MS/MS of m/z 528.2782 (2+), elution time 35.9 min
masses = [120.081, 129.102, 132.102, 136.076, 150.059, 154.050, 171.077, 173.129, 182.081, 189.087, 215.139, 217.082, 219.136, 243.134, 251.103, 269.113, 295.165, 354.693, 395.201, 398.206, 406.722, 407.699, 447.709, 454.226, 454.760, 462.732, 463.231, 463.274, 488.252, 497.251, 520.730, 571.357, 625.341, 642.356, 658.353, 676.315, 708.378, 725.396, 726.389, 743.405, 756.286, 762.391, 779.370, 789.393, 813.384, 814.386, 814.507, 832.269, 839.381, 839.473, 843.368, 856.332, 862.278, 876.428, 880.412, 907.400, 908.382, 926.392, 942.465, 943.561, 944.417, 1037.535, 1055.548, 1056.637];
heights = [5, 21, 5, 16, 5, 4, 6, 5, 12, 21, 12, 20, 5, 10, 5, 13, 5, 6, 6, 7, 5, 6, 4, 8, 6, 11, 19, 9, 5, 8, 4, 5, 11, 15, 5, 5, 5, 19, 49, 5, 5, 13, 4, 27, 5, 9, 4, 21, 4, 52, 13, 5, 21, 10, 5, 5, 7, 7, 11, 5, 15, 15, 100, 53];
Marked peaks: 1055.548 is parent+; 839.473 is y7+; 726.389 is y6+; 189.087 is a2+; 217.082 is b2+; 625.341 is y5+; 462.732 is b8++; 243.134 is y2-H2O+; 398.206 is y3+; 354.693 is y6-H2O++; 132.102 is y1+; 658.353 is b6+; 708.378 is y6-H2O+
Interpretation: SELTARHEL [99%]
Modifications: none
Formula: C44H74N14O16
Calculated monoisotopic mass: 1054.5407 Da
Mass error: +1.1 ppm
Matched intensity: 37%
Backbone bonds with an ion: 5 of 8
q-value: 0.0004
From protein: Protein diaphanous homolog 1 (DIAPH1, O60610)
Probably mixed in: LTDRGVM[+15.9949]SY, charge 2, m/z 529.25; its peaks: 182.081 is y1+; 215.139 is b2+; 269.113 is y2+; 642.356 is b6+; 789.393 is b7+; 843.368 is y7+; 876.428 is b8+; 944.417 is y8+

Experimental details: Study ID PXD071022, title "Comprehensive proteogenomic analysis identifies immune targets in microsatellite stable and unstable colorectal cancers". Sample source (organism): Homo sapiens. Protease treatment was omitted before the peptides were measured. The instrument used was Orbitrap Ascend.